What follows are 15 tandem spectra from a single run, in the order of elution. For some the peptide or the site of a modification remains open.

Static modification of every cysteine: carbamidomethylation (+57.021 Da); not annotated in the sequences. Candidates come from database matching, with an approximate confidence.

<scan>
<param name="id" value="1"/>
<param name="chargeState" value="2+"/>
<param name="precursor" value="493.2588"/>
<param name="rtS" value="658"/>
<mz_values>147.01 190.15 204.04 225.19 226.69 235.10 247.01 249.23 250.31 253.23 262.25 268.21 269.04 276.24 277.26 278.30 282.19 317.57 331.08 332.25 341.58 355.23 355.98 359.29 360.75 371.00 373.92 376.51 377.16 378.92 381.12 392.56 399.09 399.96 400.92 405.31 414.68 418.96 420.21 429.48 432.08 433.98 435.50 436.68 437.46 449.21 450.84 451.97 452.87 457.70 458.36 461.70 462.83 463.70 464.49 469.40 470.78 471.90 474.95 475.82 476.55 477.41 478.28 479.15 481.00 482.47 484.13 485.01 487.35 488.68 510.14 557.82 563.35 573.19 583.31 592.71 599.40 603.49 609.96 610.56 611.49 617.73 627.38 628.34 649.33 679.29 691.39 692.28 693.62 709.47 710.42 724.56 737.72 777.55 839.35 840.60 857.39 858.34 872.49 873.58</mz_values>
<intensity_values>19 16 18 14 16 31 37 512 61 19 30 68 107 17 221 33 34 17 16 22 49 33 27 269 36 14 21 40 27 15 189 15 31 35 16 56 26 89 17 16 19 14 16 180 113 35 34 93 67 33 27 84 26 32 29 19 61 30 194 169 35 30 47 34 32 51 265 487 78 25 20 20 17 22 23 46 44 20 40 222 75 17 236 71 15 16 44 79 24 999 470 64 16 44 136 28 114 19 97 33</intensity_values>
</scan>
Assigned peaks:
262.25 y2 +DK
359.29 y3 +P
709.47 y6 +VNH
872.49 y7 +Y
436.68 y7(2+)
277.26 b2 +LY
627.38 b5 +VNH
724.56 b6 +P
839.35 b7 +D
249.23 a2
599.40 a5
484.13 precursor-H2O(2+)
628.34 b5 13C
710.42 y6 13C
873.58 y7 13C
Call: LYVNHPDK, secure
Bond coverage: 5 of 7; Measured neutral mass: 984.503 Da

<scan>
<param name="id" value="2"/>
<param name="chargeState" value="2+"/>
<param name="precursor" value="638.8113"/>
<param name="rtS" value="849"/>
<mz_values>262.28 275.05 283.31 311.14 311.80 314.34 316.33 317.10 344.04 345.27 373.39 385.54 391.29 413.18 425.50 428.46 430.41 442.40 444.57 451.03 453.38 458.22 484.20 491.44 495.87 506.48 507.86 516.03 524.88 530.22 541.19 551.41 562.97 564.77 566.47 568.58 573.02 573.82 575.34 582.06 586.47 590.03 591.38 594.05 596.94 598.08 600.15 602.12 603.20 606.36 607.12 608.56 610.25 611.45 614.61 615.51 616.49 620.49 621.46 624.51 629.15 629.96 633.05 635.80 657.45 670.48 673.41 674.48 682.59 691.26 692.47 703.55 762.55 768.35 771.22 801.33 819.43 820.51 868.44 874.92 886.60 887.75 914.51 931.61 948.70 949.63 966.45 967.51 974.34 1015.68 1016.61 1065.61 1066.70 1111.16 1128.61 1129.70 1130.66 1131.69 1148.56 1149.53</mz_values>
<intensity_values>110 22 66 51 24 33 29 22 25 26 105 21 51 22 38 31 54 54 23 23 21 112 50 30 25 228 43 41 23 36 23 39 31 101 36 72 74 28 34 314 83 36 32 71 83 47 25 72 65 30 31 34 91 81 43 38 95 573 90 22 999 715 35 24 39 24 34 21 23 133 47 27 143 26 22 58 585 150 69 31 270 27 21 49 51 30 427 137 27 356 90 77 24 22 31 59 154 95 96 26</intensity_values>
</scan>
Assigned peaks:
262.28 y2 +DK
391.29 y3 +E
506.48 y4 +D
691.26 y6 +GK
762.55 y7 +A
819.43 y8 +G
966.45 y9 +F
1065.61 y10 +V
582.06 y11(2+) +P
458.22 b5
586.47 b7 +GA
886.60 b10 +GKD
1015.68 b11 +E
1130.66 b12 +D
616.49 y5-H2O
673.41 y6-H2O
283.31 a4
430.41 a5
820.51 y8 13C
887.75 b10 13C
967.51 y9 13C
1016.61 b11 13C
1066.70 y10 13C
1131.69 b12 13C
Call: GGPVFGAGKDEDK, secure
Bond coverage: 10 of 12; Measured neutral mass: 1275.608 Da

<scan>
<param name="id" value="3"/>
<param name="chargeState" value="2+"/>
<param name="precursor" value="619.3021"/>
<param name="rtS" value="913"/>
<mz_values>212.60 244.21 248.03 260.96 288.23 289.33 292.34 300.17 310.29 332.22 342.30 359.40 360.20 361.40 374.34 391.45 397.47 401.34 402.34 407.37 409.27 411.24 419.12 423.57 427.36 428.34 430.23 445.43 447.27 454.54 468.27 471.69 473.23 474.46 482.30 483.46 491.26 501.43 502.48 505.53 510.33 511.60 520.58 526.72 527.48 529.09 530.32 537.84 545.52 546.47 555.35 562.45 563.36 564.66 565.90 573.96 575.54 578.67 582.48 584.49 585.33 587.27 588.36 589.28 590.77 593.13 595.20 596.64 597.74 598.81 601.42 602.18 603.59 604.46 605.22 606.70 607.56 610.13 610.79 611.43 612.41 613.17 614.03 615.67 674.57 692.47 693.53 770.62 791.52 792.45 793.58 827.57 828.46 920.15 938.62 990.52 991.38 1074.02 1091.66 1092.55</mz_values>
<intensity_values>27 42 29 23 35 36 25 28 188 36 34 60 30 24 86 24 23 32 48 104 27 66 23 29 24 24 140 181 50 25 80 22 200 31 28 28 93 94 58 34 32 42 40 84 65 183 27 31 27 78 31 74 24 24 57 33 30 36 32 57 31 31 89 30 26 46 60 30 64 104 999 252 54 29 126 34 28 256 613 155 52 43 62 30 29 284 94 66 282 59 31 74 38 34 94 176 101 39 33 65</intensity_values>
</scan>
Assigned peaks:
411.24 y3 +YTK
468.27 y4 +G
605.22 y5 +H
692.47 y6 +S
791.52 y7 +V
938.62 y8 +F
526.72 y9(2+) +N
300.17 b4
447.27 b5 +F
827.57 b9
990.52 b10 +Y
1091.66 b11 +T
588.36 y5-NH3
430.23 b5-NH3
610.79 precursor-H2O(2+)
589.28 y5-NH3 13C
693.53 y6 13C
792.45 y7 13C
828.46 b9 13C
991.38 b10 13C
Call: GGANFVSHGYTK, secure
Bond coverage: 9 of 11; Measured neutral mass: 1236.590 Da

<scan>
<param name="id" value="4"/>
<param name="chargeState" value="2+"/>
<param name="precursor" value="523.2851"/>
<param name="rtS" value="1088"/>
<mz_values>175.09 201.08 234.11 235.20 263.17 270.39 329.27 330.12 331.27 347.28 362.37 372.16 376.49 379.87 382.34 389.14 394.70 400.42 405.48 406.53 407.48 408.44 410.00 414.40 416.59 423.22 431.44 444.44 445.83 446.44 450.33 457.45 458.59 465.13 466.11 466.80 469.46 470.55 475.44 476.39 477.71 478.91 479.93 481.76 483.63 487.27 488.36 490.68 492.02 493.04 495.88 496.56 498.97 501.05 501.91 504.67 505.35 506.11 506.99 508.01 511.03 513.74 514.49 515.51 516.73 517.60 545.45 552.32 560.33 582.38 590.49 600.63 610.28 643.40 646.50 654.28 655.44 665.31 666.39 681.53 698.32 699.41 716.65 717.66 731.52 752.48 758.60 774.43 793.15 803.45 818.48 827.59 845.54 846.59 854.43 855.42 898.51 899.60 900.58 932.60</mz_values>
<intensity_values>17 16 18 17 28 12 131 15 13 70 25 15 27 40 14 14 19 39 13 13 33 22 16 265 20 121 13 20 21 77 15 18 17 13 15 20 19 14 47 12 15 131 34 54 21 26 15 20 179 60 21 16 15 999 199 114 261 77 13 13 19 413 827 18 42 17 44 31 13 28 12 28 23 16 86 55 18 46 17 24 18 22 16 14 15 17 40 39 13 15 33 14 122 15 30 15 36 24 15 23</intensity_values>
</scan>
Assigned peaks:
347.28 y3 +GDR
446.44 y4 +V
545.45 y5 +V
646.50 y6 +T
774.43 y8 +GA
845.54 y9 +A
423.22 y9(2+)
932.60 y10 +S
466.80 y10(2+)
329.27 b4
400.42 b5 +A
414.40 y9-H2O(2+)
582.38 b7-H2O
681.53 b8-H2O
514.49 precursor-H2O(2+)
846.59 y9 13C
Call: ISAGATVVGDR, secure
Bond coverage: 8 of 10; Measured neutral mass: 1044.556 Da

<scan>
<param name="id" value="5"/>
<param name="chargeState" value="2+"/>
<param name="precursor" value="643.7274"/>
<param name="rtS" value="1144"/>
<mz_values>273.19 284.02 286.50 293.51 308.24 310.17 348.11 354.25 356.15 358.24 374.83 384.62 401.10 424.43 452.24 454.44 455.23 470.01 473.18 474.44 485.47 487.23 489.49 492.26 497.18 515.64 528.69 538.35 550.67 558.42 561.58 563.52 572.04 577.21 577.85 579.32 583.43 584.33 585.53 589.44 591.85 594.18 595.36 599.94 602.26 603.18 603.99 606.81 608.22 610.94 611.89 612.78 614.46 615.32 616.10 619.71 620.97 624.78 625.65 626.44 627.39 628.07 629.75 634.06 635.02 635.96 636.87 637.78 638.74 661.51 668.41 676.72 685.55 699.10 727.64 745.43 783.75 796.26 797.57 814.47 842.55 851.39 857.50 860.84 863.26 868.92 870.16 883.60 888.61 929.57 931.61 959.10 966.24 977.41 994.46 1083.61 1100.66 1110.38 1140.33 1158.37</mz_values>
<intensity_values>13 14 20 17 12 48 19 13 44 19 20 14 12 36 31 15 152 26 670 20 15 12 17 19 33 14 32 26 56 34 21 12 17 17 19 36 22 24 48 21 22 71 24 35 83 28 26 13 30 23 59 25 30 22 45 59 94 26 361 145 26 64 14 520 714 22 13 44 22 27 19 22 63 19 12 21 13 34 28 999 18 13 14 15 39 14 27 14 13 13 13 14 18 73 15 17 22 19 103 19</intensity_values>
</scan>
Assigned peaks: nothing assigned
Call: no confident match
Measured neutral mass: 1285.440 Da

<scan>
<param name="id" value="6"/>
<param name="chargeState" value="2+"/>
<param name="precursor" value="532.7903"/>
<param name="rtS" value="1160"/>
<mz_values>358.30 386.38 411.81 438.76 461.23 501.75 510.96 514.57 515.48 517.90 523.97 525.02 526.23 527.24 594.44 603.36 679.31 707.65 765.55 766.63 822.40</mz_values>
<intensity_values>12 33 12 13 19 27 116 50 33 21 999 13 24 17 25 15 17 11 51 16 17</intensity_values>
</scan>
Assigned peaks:
386.38 y4
594.44 y6 +AH
523.97 precursor-H2O(2+)
Call: ELDLAHPAAK, uncertain; EIDLAHPAAK, outside chance; ELDIAHPAAK, outside chance; EIDIAHPAAK, outside chance
The sequence fits with Ile and with Leu.
Measured neutral mass: 1063.566 Da

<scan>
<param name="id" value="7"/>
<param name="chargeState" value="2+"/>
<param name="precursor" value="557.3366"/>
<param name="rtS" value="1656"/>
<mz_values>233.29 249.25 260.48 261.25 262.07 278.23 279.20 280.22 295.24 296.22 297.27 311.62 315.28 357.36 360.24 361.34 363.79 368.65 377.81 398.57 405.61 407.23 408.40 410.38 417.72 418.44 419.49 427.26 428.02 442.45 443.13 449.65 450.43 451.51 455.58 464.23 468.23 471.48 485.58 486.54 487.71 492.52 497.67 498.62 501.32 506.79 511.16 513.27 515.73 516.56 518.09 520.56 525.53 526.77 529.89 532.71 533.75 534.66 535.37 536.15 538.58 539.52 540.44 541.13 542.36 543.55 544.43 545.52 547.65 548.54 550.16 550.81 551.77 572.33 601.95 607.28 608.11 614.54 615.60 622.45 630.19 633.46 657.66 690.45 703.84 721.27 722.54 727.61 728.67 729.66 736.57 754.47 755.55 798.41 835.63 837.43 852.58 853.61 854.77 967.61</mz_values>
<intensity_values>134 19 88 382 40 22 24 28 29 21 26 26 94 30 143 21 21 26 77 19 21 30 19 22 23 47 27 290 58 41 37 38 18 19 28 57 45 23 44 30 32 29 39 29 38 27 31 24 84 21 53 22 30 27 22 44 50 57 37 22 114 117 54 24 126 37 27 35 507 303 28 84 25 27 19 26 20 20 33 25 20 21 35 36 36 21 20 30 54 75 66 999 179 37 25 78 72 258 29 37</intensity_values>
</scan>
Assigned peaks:
357.36 y3 +PLK
542.36 y5 +GK
754.47 y7 +PD
853.61 y8 +V
427.26 y8(2+)
261.25 b2 +IF
360.24 b3 +V
572.33 b5 +PD
967.61 b9
233.29 a2
361.34 b3 13C
543.55 y5 13C
755.55 y7 13C
854.77 y8 13C
Call: IFVPDGKPLK, secure
Bond coverage: 5 of 9; Measured neutral mass: 1112.659 Da

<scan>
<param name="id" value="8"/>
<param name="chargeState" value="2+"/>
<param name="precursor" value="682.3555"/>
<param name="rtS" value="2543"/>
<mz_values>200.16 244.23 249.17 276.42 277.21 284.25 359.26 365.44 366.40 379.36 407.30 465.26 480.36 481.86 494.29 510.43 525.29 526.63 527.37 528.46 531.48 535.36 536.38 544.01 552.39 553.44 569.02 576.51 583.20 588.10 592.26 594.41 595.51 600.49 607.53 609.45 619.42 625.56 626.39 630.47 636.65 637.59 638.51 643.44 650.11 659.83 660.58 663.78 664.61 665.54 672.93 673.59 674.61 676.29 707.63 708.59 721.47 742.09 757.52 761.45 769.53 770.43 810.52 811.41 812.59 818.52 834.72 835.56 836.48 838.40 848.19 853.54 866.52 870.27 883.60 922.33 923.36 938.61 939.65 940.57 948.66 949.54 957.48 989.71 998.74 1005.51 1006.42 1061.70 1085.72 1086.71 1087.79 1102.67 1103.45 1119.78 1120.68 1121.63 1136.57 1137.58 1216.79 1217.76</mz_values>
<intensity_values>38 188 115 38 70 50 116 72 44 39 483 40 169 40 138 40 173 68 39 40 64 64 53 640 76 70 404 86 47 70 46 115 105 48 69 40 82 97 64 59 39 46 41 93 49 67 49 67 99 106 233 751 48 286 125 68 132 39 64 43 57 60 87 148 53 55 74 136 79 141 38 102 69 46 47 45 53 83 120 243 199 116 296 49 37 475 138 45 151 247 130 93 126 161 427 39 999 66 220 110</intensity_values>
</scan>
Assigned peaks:
244.23 y2 +PK
407.30 y3 +Y
494.29 y4 +S
607.53 y5 +L
721.47 y6 +N
948.66 y8 +NL
1005.51 y9 +G
1136.57 y10 +M
569.02 y10(2+)
359.26 b3 +NIM
643.44 b6 +GNL
757.52 b7 +N
957.48 b9 +LS
1120.68 b10 +Y
853.54 b8-NH3
939.65 b9-H2O
940.57 b9-NH3
1102.67 b10-H2O
1103.45 b10-NH3
200.16 a2
625.56 y11(2+) or b6-H2O
673.59 precursor-H2O(2+)
949.54 y8 13C
1006.42 y9 13C
1121.63 b10 13C
1137.58 y10 13C
Call: NIMGNLNLSYPK, secure
Bond coverage: 8 of 11; Measured neutral mass: 1362.696 Da

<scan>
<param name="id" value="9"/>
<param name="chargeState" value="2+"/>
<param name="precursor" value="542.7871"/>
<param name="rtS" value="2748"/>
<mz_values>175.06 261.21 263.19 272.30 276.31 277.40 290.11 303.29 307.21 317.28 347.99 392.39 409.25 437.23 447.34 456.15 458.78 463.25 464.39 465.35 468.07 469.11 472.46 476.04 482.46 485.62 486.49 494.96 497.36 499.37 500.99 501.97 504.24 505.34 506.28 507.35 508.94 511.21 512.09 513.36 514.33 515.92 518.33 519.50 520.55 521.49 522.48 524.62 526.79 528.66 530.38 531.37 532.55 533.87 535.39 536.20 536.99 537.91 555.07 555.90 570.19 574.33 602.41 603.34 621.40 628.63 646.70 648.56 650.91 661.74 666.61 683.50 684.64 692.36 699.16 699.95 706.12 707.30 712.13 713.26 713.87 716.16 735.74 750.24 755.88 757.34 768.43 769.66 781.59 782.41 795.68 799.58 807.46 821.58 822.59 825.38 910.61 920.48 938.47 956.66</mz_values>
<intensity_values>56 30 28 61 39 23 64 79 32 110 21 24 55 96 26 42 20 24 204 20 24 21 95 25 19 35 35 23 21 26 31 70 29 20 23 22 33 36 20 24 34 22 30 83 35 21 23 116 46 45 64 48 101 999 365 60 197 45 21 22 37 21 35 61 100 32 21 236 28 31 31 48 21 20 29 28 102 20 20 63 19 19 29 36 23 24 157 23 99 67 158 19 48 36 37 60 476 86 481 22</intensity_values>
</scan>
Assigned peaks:
317.28 y3 +GIK
464.39 y4 +F
535.39 y5 +A
648.56 y6 +L
795.68 y7 +F
910.61 y8 +D
175.06 b2 +SS
290.11 b3 +D
437.23 b4 +F
621.40 b6 +LA
768.43 b7 +F
825.38 b8 +G
938.47 b9 +I
518.33 y5-NH3
603.34 b6-H2O
807.46 b8-H2O
920.48 b9-H2O
409.25 a4
533.87 precursor-H2O(2+)
465.35 y4 13C
536.20 y5 13C
Call: SSDFLAFGIK, secure
Bond coverage: 8 of 9; Measured neutral mass: 1083.560 Da

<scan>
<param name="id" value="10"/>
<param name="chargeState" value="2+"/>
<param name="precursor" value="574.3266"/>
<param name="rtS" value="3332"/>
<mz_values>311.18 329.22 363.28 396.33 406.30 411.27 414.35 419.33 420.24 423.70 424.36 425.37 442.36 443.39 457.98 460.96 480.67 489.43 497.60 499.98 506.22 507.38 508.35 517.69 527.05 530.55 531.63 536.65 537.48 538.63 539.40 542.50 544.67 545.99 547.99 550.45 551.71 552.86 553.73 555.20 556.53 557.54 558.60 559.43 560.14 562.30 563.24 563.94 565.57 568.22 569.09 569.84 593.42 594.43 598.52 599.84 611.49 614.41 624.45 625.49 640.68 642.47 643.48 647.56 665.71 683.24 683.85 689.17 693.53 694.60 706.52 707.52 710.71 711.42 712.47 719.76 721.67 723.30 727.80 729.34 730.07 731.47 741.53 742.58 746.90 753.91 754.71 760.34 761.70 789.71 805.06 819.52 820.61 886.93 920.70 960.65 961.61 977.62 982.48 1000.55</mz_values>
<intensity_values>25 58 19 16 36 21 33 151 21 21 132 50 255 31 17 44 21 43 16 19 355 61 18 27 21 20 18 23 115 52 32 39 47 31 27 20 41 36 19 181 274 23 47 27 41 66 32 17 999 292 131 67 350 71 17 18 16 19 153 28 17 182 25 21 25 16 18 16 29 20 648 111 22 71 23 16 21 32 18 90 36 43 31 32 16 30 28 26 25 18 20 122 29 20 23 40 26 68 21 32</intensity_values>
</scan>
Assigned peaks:
419.33 y3 +PFR
506.22 y4 +S
593.42 y5 +S
706.52 y6 +I
819.52 y7 +I
977.62 y9 +GT
329.22 b4
442.36 b5 +I
642.47 b7 +IS
311.18 b4-H2O
424.36 b5-H2O
624.45 b7-H2O
565.57 precursor-H2O(2+)
420.24 y3 13C
425.37 b5-H2O 13C
443.39 b5 13C
507.38 y4 13C
594.43 y5 13C
625.49 b7-H2O 13C
643.48 b7 13C
707.52 y6 13C
820.61 y7 13C
Call: GIGTIISSPFR, secure
Bond coverage: 6 of 10; Measured neutral mass: 1146.639 Da

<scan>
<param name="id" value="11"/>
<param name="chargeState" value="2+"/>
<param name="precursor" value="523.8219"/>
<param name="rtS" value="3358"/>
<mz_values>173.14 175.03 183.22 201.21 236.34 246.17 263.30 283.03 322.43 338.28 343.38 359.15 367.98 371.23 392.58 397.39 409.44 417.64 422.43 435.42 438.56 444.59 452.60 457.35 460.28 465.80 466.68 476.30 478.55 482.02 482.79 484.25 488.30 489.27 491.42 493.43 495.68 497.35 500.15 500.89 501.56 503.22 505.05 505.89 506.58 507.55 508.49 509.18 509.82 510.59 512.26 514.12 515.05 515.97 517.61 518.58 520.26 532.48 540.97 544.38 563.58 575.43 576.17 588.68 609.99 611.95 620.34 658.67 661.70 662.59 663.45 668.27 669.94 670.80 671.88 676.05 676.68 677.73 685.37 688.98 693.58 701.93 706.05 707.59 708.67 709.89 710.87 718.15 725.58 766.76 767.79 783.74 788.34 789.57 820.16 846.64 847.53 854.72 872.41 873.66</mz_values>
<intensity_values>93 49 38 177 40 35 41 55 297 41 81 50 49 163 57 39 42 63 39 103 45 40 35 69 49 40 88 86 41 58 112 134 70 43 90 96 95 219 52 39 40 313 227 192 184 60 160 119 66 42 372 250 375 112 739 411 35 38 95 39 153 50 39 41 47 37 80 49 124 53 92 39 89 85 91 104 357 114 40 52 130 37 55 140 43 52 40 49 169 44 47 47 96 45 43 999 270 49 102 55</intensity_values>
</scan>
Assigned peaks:
322.43 y2 +FR
435.42 y3 +L
563.58 y4 +Q
676.68 y5 +L
846.64 y7 +GI
201.21 b2 +TV
371.23 b4 +GI
484.25 b5 +L
725.58 b7 +QL
183.22 b2-H2O
707.59 b7-H2O
854.72 b8-H2O
173.14 a2
515.05 precursor-H2O(2+)
677.73 y5 13C
847.53 y7 13C
Call: TVGILQLFR, secure
Bond coverage: 5 of 8; Measured neutral mass: 1045.629 Da

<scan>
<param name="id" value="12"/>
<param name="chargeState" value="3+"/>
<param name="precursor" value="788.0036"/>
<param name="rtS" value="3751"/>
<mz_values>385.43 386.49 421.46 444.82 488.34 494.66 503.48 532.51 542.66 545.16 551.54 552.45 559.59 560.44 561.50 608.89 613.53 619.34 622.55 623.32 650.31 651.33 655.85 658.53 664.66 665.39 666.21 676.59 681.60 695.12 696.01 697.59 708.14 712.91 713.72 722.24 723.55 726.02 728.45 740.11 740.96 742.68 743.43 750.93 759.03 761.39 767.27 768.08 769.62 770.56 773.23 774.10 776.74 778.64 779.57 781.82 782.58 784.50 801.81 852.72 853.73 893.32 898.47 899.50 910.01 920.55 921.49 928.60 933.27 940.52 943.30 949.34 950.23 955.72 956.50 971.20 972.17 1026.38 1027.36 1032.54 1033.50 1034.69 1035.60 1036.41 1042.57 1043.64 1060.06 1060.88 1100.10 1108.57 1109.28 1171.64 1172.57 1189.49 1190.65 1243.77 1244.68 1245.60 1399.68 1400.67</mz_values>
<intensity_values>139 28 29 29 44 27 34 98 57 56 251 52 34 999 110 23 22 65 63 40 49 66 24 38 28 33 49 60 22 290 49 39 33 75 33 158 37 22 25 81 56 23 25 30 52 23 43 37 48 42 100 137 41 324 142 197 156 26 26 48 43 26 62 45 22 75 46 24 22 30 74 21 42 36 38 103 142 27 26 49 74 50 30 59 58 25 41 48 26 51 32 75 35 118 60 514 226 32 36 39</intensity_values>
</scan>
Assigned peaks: nothing assigned
Call: unknown
Measured neutral mass: 2360.989 Da

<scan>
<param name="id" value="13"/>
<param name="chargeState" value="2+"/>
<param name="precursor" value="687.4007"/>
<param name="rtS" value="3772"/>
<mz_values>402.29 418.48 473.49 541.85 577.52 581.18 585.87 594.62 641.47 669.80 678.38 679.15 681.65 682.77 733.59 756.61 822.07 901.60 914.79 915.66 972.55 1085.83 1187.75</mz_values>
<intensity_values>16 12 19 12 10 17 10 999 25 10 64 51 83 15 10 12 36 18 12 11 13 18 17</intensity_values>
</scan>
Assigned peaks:
594.62 y10(2+)
641.47 b6
901.60 b8 +FL
678.38 precursor-H2O(2+)
Call: VSPPLFFLALNR, probable
Bond coverage: 3 of 11; Measured neutral mass: 1372.787 Da

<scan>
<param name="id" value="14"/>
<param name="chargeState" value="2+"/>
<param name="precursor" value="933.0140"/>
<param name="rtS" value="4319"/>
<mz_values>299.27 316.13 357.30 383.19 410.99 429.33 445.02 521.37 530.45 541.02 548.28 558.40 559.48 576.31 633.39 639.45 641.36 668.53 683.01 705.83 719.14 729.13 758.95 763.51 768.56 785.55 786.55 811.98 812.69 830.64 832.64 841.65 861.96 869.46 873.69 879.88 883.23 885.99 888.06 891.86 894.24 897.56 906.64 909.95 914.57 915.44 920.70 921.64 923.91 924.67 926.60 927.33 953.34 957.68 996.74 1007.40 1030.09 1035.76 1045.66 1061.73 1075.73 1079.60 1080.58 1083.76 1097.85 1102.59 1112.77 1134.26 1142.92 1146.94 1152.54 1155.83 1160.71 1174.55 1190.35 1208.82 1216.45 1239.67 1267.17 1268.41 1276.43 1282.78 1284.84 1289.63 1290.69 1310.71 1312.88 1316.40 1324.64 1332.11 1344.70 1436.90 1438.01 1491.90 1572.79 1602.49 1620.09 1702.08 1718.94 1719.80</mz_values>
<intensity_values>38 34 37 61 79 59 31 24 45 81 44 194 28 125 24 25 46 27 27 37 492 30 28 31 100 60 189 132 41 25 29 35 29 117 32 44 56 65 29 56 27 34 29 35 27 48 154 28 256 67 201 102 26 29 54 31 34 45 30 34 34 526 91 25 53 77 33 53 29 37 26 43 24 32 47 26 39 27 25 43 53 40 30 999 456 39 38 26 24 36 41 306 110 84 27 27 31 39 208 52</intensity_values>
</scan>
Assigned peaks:
521.37 y4
668.53 y5 +F
869.46 y7 +SN
1079.60 y9 +PI
1289.63 y11 +PL
1436.90 y12 +F
719.14 y12(2+)
811.98 y14(2+) +SV
429.33 b4
576.31 b5 +F
786.55 b7 +PL
996.74 b9 +PI
1083.76 b10 +S
1344.70 b12 +NF
1491.90 b13 +F
1718.94 b15 +QV
357.30 y3-NH3
558.40 b5-H2O
548.28 a5
768.56 y13(2+) or b7-H2O
923.91 precursor-H2O(2+)
559.48 b5-H2O 13C
1080.58 y9 13C
1290.69 y11 13C
1438.01 y12 13C
1719.80 b15 13C
Call: IESVFPLPISNFFQVK, uncertain; IESVFPLPLSNFFQVK, uncertain
The sequence fits with Ile and with Leu.
Measured neutral mass: 1864.013 Da

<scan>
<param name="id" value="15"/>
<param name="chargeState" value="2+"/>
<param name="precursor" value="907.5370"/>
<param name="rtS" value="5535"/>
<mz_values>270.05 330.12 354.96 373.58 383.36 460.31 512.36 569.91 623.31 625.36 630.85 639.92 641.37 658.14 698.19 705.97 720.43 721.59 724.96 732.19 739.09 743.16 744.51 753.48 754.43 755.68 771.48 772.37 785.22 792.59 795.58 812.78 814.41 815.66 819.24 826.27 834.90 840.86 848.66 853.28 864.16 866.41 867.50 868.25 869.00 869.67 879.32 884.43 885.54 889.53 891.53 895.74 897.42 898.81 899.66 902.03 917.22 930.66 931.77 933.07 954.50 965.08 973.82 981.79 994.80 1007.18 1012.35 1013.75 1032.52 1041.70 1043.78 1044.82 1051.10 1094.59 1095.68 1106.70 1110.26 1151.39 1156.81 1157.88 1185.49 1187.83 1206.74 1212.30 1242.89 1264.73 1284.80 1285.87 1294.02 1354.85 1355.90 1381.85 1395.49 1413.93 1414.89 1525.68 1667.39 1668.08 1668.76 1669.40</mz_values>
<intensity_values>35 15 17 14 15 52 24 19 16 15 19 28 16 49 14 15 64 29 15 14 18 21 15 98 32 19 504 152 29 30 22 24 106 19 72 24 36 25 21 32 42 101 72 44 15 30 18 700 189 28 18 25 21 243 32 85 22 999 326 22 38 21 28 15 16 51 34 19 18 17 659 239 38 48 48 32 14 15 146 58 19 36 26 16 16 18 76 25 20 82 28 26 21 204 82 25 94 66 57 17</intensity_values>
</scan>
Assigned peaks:
460.31 y4
720.43 y6 +FL
930.66 y8 +PI
1043.78 y9 +L
1156.81 y10 +L
1284.80 y11 +Q
1413.93 y12 +E
814.41 y14(2+) +TI
771.48 b7
884.43 b8 +L
1094.59 b10 +PI
1354.85 b12 +FL
1668.08 b15 +SLL
512.36 b5-H2O
641.37 b6-NH3
753.48 b7-H2O
866.41 b8-H2O
898.81 precursor-H2O(2+)
721.59 y6 13C
772.37 b7 13C
885.54 b8 13C
931.77 y8 13C
1044.82 y9 13C
1157.88 y10 13C
1285.87 y11 13C
1355.90 b12 13C
1414.89 y12 13C
Call: DATIEQLLPIFLSLLK, secure
Bond coverage: 9 of 15; Measured neutral mass: 1813.059 Da

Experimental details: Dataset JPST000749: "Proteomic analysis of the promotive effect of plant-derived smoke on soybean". Conditions of this sample: organism: Glycine max (soybean). Peptides were produced with trypsin as the protease. Tandem mass spectra were obtained on LTQ Orbitrap. Fragment masses are of low resolution, good to about 0.5 m/z.